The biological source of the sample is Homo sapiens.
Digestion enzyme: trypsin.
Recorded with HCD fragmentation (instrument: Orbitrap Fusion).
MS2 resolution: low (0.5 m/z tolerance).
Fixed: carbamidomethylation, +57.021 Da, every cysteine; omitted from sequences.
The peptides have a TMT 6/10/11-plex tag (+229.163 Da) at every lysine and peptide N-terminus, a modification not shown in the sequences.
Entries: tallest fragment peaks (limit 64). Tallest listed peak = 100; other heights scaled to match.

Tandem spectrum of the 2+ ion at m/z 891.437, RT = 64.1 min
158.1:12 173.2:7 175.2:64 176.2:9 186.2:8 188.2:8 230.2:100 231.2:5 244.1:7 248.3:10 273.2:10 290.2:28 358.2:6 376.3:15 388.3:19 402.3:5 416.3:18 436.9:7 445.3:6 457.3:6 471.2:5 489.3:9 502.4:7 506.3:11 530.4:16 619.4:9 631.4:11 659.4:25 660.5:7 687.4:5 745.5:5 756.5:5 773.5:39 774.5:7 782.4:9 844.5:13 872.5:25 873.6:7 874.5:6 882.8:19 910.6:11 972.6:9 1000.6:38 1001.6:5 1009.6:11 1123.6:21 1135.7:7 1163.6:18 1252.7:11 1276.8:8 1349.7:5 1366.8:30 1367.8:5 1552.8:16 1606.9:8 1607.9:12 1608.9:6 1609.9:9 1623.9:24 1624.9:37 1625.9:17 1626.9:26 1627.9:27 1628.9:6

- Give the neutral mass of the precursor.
  Applying (m/z − 1.00728) × 2 yields 1780.859 Da.

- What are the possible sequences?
  WNENVQYLSEDR
Conf.: 99%

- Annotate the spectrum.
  {"y1-NH3+": 158.1, "y1+": 175.2, "y2-NH3+": 273.2, "y2+": 290.2, "a1+": 388.3, "y3-NH3+": 402.3, "b1+": 416.3, "y4-NH3+": 489.3, "a2+": 502.4, "y4+": 506.3, "b2+": 530.4, "y5+": 619.4, "a3+": 631.4, "b3+": 659.4, "b3+ 13C": 660.5, "a4+": 745.5, "b4-NH3+": 756.5, "b4+": 773.5, "b4+ 13C": 774.5, "y6+": 782.4, "a5+": 844.5, "b5+": 872.5, "b5+ 13C": 873.6, "parent-H2O++": 882.8, "y7+": 910.6, "b6+": 1000.6, "b6+ 13C": 1001.6, "y8+": 1009.6, "y9+": 1123.6, "a7+": 1135.7, "b7+": 1163.6, "y10+": 1252.7, "b8+": 1276.8, "y11-NH3+": 1349.7, "y11+": 1366.8, "y11+ 13C": 1367.8, "b11+": 1607.9, "b11+ 13C": 1608.9}

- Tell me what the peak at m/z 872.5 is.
  The peak at m/z 872.5 is assigned to b5+, which represents the first 5 residues (WNENV), charge 1+.

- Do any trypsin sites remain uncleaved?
  None.

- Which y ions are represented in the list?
  y1, y2, y4, y5, y6, y7, y8, y9, y10 and y11.

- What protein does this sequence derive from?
  Origin recognition complex subunit 4 (ORC4, O43929), residues 249 to 260.